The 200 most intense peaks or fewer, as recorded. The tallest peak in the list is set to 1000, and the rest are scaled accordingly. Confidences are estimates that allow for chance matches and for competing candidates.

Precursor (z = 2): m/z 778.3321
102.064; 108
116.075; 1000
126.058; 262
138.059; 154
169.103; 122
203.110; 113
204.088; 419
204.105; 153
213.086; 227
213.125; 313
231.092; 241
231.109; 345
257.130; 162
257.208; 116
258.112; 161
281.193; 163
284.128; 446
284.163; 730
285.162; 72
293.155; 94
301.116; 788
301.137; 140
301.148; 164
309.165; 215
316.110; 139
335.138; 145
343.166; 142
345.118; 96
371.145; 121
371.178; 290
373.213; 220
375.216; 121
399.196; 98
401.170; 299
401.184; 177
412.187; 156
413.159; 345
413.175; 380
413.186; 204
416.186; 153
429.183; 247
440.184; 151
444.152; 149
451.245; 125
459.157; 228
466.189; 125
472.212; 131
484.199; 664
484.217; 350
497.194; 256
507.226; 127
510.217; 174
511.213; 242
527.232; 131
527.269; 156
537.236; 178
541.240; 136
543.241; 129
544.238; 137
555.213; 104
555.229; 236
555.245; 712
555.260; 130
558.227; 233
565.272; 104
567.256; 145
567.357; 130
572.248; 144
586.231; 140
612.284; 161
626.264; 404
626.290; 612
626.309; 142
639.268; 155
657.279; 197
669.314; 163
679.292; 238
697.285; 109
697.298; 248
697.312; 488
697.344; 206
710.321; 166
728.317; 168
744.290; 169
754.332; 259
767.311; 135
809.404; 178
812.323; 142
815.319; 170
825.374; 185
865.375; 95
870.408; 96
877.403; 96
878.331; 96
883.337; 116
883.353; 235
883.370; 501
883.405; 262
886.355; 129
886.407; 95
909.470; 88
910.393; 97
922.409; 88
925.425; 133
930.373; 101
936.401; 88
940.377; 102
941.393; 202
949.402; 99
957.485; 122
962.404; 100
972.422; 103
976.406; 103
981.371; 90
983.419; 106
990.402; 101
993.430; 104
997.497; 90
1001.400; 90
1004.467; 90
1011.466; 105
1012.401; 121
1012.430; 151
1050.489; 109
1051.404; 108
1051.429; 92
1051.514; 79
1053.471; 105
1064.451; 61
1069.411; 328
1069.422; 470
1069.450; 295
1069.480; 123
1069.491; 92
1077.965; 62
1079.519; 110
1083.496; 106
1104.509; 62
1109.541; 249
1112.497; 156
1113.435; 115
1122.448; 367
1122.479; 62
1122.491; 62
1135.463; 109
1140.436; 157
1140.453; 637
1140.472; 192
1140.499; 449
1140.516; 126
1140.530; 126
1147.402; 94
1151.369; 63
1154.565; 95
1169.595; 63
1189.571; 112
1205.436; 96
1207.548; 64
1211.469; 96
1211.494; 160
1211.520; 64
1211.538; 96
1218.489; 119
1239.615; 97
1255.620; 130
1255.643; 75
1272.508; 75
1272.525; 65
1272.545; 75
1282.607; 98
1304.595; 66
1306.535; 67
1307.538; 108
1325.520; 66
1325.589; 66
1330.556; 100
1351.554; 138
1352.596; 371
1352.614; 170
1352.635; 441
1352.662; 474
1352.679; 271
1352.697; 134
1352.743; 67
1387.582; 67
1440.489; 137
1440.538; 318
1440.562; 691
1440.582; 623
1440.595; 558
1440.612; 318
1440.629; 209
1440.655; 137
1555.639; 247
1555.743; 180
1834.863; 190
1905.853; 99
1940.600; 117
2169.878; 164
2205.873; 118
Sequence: APGEEAAAGEEGAAGGDP
Probability: 0.90
Molecular formula: C62H94N18O29 | Monoisotopic mass: 1554.6434 Da | Precursor mass error: +4.0 ppm | Protein: Myristoylated alanine-rich C-kinase substrate (MARCKS, P29966) | Taxon: Homo sapiens | Neutral mass: 1554.650 Da
Annotated peaks: 116.075 is y1, 231.092 is y2, 416.186 is y5, 544.238 is y7, 930.373 is y11, 1001.400 is y12, 1330.556 is y15, 1387.582 is y16, 169.103 is b2, 484.199 is b5, 555.245 is b6, 626.290 is b7, 697.312 is b8, 754.332 is b9, 883.370 is b10, 1012.430 is b11, 1069.450 is b12, 1140.472 is b13, 1211.494 is b14, 1325.589 is b16, 1440.582 is b17, 213.086 is y2-H2O, 983.419 is y12-H2O, 466.189 is b5-H2O, 537.236 is b6-H2O, 679.292 is b8-H2O, 865.375 is b10-H2O, 1051.429 is b12-H2O, 1122.448 is b13-H2O, 1307.538 is b16-H2O, 669.314 is a8, 1555.639 is precursor, 258.112 is internal-AGE, 284.128 is internal-PGE, 301.116 is internal-AGGD, 316.110 is internal-GEE, 343.166 is internal-EAAA, 401.170 is internal-EEAA, 413.159 is internal-PGEE

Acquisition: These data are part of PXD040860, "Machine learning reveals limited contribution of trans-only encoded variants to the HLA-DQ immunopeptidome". Origin (species): Homo sapiens. Recorded for this sample: run type: fraction series; strain: IHW09090; material: HLA-homozygous B lymphoblastoid cells; medium: RPMI with 15% fetal bovine serum and sodium pyruvate; extract: HLA-DQ-bound peptides (SPVL3 antibody affinity eluate); fraction: RP-HPLC fraction 15. No protease step here; the peptides were measured undigested. Analysis was carried out on TripleTOF 5600.